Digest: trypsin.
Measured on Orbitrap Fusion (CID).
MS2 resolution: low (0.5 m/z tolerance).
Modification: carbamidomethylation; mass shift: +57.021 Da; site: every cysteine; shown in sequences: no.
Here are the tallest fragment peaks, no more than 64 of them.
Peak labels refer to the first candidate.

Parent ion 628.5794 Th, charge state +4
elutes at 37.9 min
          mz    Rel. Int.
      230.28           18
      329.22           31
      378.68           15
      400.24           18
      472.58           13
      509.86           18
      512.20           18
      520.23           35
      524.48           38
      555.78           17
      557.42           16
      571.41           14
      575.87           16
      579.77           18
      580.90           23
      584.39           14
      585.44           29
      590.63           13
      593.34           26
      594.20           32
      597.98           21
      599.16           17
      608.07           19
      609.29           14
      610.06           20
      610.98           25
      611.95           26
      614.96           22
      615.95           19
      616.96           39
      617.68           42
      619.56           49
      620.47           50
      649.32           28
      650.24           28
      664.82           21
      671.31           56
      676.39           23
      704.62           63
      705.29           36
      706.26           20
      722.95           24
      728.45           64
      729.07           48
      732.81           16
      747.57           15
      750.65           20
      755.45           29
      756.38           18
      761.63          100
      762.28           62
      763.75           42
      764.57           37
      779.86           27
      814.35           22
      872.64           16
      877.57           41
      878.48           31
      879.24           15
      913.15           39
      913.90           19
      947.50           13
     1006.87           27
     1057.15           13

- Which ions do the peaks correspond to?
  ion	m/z
y4	520.23
y5 +V	619.56
y6++ +H	378.68
y9++ +GAY	524.48
y10++ +I	580.90
y11++ +H	649.32
y13++ +TQ	763.75
y13+++	509.86
y16++ +GGI	877.57
y17++ +A	913.15
y19+++ +GE	671.31
y21+++ +AT	728.45
b2 +TK	230.28
b3 +V	329.22
b4 +A	400.24
b10	872.64
b13++ +ITQ	608.07
b14++ +H	676.39
b15++ +I	732.81
b16++ or y22+++	761.63

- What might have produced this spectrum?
  TKVATGEAGGITQHIGAYHVETDR 99%

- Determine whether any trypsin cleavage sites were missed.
  1, after K2.

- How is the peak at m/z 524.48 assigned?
  Peak at m/z 524.48, assigned y9++: the last 9 residues (GAYHVETDR), charge 2+.